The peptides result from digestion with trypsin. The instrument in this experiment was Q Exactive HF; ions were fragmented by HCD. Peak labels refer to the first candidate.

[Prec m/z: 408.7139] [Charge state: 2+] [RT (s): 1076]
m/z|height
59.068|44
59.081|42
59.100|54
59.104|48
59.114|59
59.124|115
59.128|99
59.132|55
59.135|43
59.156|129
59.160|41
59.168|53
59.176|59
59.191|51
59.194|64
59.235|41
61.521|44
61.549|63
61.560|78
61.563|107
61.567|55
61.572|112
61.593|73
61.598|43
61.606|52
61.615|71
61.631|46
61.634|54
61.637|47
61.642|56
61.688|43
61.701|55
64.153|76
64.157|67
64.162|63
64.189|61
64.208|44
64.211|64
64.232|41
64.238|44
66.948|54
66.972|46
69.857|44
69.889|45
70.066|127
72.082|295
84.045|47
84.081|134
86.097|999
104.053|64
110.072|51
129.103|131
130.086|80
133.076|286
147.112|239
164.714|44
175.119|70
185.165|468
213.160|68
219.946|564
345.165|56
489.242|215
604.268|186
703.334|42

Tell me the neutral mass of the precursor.
815.413 Da, the result of (m/z minus 1.00728) times 2.

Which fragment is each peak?
mz,ion
175.119,y1 +R
489.242,y4 +QGE
604.268,y5 +D
703.334,y6 +V
213.160,b2 +IV
185.165,a2
72.082,immonium V
84.045,immonium E-H2O
86.097,immonium L/I

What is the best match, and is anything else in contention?
IVDQGER - good, 95%